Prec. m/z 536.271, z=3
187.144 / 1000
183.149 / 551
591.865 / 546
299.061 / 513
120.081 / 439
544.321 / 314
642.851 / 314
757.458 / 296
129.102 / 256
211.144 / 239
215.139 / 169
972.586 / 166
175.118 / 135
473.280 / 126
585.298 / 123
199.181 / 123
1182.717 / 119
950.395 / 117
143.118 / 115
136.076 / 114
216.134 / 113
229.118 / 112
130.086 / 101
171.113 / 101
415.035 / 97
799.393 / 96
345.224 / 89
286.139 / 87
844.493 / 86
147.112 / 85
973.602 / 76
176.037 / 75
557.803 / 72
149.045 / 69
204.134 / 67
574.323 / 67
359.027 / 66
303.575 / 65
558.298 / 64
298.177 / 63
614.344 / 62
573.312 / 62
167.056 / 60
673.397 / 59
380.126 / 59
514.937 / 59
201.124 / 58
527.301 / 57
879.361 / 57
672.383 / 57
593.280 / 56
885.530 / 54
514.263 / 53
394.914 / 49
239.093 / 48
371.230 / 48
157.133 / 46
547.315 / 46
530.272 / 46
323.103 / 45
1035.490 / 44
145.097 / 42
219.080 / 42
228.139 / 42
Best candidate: [Formyl]-M[Oxidation]FGIDRDAIAQAVR, fairly high
Formula: C68H111N21O22S
Theoretical neutral mass: 1605.7933 Da
Intensity explained: 25%
Taxon: Bos taurus
Residues whose order the peaks leave open: D5-D7, A12-V13
Peak annotations:
mz,ion
120.081,Imm-F
544.321,y5
642.851,y12(2+)
175.118,y1
473.280,y4
950.395,b8
345.224,y3
286.139,internal-GID
176.037,b1
557.803,y10(2+)
614.344,y11(2+)
380.126,b3
514.937,p-CH4SO(3+)
527.301,y5-NH3
879.361,b7
530.272,p-H2O(3+)
323.103,b2

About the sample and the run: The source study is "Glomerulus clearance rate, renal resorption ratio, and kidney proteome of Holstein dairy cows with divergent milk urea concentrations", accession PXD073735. Sampled organism(s): Bos taurus. Recorded for this sample: strain: German Holstein; material: kidney cortex and medulla; medium: total mixed ration, 15% crude protein. Enzyme: trypsin. MS used: Q Exactive HF.